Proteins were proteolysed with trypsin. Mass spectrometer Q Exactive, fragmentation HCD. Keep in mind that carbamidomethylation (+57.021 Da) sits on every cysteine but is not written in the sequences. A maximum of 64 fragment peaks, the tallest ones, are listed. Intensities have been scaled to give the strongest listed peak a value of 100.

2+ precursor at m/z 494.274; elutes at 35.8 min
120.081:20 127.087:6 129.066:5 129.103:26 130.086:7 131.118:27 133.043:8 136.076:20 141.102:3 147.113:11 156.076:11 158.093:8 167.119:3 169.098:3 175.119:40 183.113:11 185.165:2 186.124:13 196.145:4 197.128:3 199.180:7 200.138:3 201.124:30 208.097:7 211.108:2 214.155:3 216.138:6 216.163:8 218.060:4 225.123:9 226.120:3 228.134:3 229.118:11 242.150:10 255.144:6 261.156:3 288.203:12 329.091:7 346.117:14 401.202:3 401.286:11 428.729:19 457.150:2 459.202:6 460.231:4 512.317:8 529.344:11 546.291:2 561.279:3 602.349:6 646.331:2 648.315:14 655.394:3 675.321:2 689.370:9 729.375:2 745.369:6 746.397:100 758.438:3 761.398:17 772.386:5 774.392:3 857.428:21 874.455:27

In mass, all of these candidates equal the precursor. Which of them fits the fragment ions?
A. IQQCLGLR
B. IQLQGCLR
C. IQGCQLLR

C - IQGCQLLR. b and y ions with a match: 5 for A, 5 for B and 9 for C.

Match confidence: 99%
Fragment annotation: imm(C(cam)) 133.043 | y_1-NH3+ 158.093 | y_1+ 175.119 | a_2+ 214.155 | int(GC) 218.060 | b_2-NH3+ 225.123 | b_2+ 242.150 | y_2+ 288.203 | int(QGC) 346.117 | y_3+ 401.286 | b_4+ 459.202 | y_4-NH3+ 512.317 | y_4+ 529.344 | y_5+ 689.370 | y_6-NH3+ 729.375 | y_6+ 746.397 | y_7-NH3+ 857.428 | y_7+ 874.455